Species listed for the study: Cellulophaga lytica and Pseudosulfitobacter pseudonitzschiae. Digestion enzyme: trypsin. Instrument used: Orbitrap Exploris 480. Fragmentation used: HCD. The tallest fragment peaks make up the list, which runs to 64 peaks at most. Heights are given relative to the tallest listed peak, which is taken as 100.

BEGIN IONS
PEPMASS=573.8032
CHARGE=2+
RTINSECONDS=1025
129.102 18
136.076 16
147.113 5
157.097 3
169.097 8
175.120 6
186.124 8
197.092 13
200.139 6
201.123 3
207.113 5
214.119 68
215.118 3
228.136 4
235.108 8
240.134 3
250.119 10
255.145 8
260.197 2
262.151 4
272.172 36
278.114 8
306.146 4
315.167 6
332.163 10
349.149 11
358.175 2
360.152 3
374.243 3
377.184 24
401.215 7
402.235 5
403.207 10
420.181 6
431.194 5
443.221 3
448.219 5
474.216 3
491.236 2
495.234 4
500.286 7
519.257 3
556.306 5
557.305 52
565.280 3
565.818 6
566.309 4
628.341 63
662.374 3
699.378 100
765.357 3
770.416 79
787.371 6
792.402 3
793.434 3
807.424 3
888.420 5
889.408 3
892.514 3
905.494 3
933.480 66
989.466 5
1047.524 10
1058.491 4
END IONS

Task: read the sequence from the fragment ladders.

Since the precursor at m/z 573.8032 has charge 2+, its neutral mass is 1145.592 Da.

Series: y; read from: C-terminus; start: water plus a proton (19.018):
y1 175.120: +156.102 = R
y2 272.172: +97.052 = P
y3 401.215: +129.043 = E
y4 500.286: +99.071 = V
y5 557.305: +57.019 = G
y6 628.341: +71.036 = A
y7 699.378: +71.037 = A
y8 770.416: +71.038 = A
y9 933.480: +163.064 = Y
y10 1047.524: +114.044 = N
Last y ion to whole peptide (MH+): 99.08 = V

b series read N-terminus first; origin at a proton (1.007):
b2 214.119: +213.112 = a gap that may be G + R, or N + V (this step gives no order)
b3 377.184: +163.065 = Y
b4 448.219: +71.035 = A
b5 519.257: +71.038 = A

With a calculated mass of 1145.583 Da, VNYAAAGVEPR is the matched peptide.

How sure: high
Peak assignments: y7 = 699.378, y8 = 770.416, b2 = 214.119, y9 = 933.480, y6 = 628.341, y5 = 557.305, y2 = 272.172, b3 = 377.184, GV-CO internal = 129.102, imm(Y) = 136.076, b2-NH3 = 197.092, NYA internal = 349.149, NY-CO internal = 250.119, y10 = 1047.524, NY internal = 278.114, a2 = 186.124, y2-NH3 = 255.145, YA internal = 235.108, y4 = 500.286, y3 = 401.215, y1 = 175.120, b4 = 448.219, b4-NH3 = 431.194, YA-CO internal = 207.113, YAA internal = 306.146, AGV internal = 228.136, b3-NH3 = 360.152, GV internal = 157.097, precursor-NH3++ = 565.280, b5 = 519.257